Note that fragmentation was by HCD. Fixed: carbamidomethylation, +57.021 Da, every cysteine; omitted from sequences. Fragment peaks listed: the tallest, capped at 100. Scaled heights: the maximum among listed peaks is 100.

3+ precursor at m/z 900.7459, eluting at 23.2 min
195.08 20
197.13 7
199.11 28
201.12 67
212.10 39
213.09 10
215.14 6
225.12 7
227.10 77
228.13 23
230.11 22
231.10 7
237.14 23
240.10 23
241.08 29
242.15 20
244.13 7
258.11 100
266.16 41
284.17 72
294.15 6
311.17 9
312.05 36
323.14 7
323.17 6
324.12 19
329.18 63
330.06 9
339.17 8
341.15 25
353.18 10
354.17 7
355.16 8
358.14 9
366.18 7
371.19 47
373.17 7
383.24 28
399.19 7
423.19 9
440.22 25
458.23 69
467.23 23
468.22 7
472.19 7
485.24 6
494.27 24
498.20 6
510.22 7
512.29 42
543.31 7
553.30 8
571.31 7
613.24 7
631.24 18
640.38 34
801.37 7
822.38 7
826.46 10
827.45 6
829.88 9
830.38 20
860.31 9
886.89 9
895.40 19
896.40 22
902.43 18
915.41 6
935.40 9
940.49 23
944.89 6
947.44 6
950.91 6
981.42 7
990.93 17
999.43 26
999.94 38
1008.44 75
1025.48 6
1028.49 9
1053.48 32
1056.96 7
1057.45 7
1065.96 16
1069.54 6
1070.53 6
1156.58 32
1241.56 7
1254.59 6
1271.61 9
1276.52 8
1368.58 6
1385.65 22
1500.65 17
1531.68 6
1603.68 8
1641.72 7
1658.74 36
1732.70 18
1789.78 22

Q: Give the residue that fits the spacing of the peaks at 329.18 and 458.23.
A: Observed difference: 129.05. Matching residue: glutamate (E). Residue mass: 129.04.

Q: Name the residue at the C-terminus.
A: K = lysine.

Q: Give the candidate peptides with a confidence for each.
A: SLQELNPEMGTDNDSENWKEVHK, firm, 99%

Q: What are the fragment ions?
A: 199.11 = PE-CO internal | 201.12 = b2 | 212.10 = NP internal | 227.10 = PE internal | 228.13 = LN internal | 230.11 = QE-CO internal | 237.14 = VH internal | 240.10 = QE-H2O internal | 242.15 = LQ internal | 258.11 = QE internal | 266.16 = y2-H2O | 284.17 = y2 | 311.17 = b3-H2O | 323.14 = NPE-H2O internal | 329.18 = b3 | 341.15 = NPE internal | 353.18 = LQE-H2O internal | 358.14 = PEM internal | 366.18 = EVH internal | 371.19 = LQE internal | 383.24 = y3 | 440.22 = b4-H2O | 458.23 = b4 | 472.19 = NPEM internal | 485.24 = QELN internal | 494.27 = y4-H2O | 512.29 = y4 | 543.31 = a5 | 553.30 = b5-H2O | 571.31 = b5 | 631.24 = PEMGTD internal | 640.38 = y5 | 801.37 = y13++ | 826.46 = y6 | 829.88 = y14++ | 886.89 = y15-NH3++ | 895.40 = y15++ | 940.49 = y7 | 950.91 = y16-H2O++ | 999.43 = y17-H2O++ | 999.94 = y17-NH3++ | 1008.44 = y17++ | 1056.96 = y18-NH3++ | 1069.54 = y8 | 1156.58 = y9 | 1241.56 = y21-H2O++ | 1254.59 = y10-NH3 | 1271.61 = y10 | 1385.65 = y11 | 1641.72 = y14-NH3 | 1658.74 = y14 | 1789.78 = y15

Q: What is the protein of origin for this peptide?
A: L-lactate dehydrogenase B chain (LDHB, P07195), residues 211 to 233.